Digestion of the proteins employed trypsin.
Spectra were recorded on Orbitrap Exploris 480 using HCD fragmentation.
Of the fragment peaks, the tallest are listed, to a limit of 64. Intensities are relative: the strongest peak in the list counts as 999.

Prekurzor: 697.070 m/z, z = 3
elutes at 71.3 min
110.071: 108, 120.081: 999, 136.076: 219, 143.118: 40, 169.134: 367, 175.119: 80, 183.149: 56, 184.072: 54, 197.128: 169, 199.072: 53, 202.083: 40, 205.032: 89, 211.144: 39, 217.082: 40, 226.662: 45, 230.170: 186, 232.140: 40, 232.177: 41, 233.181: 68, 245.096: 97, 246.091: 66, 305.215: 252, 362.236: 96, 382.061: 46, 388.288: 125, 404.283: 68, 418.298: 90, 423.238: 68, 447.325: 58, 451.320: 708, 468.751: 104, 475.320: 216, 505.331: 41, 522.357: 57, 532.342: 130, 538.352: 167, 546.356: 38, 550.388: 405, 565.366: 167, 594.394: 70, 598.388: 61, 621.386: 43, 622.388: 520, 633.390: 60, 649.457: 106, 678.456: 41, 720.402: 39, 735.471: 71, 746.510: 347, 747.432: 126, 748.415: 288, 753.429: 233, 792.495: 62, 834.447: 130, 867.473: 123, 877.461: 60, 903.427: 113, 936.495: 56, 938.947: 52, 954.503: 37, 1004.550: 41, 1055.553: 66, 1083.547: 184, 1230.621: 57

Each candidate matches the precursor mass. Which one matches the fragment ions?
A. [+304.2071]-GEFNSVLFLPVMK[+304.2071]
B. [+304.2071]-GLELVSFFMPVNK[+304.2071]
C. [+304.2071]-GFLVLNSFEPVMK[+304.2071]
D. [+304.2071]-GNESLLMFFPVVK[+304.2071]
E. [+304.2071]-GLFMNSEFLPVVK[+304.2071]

Option: E; peptide: [+304.2071]-GLFMNSEFLPVVK[+304.2071].

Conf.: firm, 99%
Fragment ions:
451.320 y1 +K[+304.2071]
550.388 y2 +V
649.457 y3 +V
746.510 y4 +P
362.236 b1 +[+304.2071]-G
475.320 b2 +L
622.388 b3 +F
753.429 b4 +M
867.473 b5 +N
954.503 b6 +S
1083.547 b7 +E
1230.621 b8 +F
936.495 b6-H2O
447.325 a2
594.394 a3
1055.553 a7
169.134 int PV-CO
183.149 int LP-CO
184.072 int NS-H2O
197.128 int PV
199.072 int SE-H2O
202.083 int NS
211.144 int LP
217.082 int SE
246.091 int MN
120.081 imm F
305.215 whole tag